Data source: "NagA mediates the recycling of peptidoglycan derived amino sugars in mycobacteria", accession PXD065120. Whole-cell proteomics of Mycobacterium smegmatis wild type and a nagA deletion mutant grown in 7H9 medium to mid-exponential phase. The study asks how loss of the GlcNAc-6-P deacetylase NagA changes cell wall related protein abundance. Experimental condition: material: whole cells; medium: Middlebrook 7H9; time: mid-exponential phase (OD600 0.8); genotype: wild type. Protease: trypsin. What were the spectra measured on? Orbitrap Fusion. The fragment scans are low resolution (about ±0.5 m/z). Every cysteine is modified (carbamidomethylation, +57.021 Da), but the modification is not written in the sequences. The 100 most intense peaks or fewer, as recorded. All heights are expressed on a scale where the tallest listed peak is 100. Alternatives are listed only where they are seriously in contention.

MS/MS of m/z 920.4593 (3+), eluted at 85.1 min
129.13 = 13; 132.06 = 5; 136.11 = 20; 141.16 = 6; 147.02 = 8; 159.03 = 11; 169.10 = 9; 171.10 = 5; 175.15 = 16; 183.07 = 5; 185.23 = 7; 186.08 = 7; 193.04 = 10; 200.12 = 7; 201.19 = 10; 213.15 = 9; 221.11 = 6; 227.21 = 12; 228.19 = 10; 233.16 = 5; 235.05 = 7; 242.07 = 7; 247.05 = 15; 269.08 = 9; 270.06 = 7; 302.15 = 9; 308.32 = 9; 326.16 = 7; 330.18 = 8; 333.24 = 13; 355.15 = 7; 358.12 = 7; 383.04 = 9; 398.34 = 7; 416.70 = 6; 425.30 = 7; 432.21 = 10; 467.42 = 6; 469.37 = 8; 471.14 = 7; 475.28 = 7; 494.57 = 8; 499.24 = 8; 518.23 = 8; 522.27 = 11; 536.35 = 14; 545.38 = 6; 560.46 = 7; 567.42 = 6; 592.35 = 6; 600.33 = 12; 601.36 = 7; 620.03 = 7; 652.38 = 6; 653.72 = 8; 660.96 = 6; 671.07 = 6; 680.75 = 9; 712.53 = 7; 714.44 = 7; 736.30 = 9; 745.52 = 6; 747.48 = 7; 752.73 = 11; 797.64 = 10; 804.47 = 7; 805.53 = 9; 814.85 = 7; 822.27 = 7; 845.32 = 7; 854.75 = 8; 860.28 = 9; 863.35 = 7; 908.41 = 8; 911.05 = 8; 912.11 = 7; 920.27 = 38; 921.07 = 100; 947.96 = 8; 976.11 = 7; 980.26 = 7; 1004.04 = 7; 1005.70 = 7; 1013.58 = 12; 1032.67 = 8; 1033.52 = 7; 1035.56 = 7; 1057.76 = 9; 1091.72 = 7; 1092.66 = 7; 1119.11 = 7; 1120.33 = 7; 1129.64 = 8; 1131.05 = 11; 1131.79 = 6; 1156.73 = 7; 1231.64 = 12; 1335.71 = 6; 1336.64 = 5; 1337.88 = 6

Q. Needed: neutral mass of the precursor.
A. Evaluating 3 × (m/z − 1.00728) gives 2758.356 Da.

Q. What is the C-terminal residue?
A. R = arginine.

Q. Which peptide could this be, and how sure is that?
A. AALEHLLDAHLASGEPVSWEDTEIR - almost certain

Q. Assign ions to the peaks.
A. y1+ = 175.15, y4+ = 518.23, y8+ = 1035.56, y10+ = 1231.64, y13++ = 752.73, b5+ = 522.27, y6-NH3+ = 745.52, y24-H2O++ = 1335.71, immonium W = 159.03

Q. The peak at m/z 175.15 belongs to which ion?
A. That peak, m/z 175.15, is y1+: the last residue (R), charge 1+.

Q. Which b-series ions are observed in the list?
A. b5.

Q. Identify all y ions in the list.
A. y1, y4, y8, y10 and y13.

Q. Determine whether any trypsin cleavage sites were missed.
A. None.